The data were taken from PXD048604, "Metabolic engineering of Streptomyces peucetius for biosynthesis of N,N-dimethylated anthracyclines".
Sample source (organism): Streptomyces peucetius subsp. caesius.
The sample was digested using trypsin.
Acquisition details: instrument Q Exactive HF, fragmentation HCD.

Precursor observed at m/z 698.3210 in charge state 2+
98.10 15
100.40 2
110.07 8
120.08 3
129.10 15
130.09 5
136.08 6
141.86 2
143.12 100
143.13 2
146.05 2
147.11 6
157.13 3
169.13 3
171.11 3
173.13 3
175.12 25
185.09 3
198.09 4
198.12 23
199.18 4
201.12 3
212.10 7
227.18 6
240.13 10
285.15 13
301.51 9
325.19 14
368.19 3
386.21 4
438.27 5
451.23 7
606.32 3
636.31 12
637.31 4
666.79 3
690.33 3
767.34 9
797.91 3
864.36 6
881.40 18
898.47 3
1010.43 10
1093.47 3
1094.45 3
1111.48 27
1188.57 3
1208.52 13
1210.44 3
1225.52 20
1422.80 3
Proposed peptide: [+57.0215]-INTENMGQFER [75%]
Observed mass: 1394.627 Da
Annotation:
y1 175.12
y3 451.23
y5 636.31
y6 767.34
y7 881.40
y8 1010.43
y9 1111.48
y10 1225.52
b1 171.11
b2 285.15
b3 386.21
y7-NH3 864.36
y9-H2O 1093.47
y9-NH3 1094.45
b3-H2O 368.19
a1 143.12
imm. F 120.08